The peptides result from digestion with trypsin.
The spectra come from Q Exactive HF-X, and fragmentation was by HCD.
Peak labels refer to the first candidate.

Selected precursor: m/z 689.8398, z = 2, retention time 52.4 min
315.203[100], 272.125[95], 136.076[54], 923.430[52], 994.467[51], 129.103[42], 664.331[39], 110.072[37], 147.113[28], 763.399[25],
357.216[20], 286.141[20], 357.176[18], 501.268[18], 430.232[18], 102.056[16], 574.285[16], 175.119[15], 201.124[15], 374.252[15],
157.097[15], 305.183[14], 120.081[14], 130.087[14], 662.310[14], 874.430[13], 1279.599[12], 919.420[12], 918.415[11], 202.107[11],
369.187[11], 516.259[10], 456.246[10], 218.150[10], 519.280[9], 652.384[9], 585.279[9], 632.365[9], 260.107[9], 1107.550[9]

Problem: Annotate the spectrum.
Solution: y3 at 315.20, b3 at 272.13, immonium Y at 136.08, y8 at 923.43, y9 at 994.47, a2 at 129.10, y6 at 664.33, y1 at 147.11, y7 at 763.40, int GDL at 286.14, int GDLA at 357.18, y5 at 501.27, y4 at 430.23, y2-NH3 at 201.12, b2 at 157.10, y1-NH3 at 130.09, y12 at 1279.60, b5 at 456.25, y2 at 218.15, int C[+57.0215]V at 260.11, y10 at 1107.55

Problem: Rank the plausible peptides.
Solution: VGDLAC[+57.0215]VYADPAK (confident, 99%)

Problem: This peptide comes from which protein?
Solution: UDP-glucose 4-epimerase (Esi_0132_0038, D8LEL5), residues 237 to 249.

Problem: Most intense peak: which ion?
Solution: The peak at m/z 315.203 comes from y3, that is, the last 3 residues (PAK), charge 1+.

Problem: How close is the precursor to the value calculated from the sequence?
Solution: We calculate m/z 689.8372, so the error is +3.8 ppm.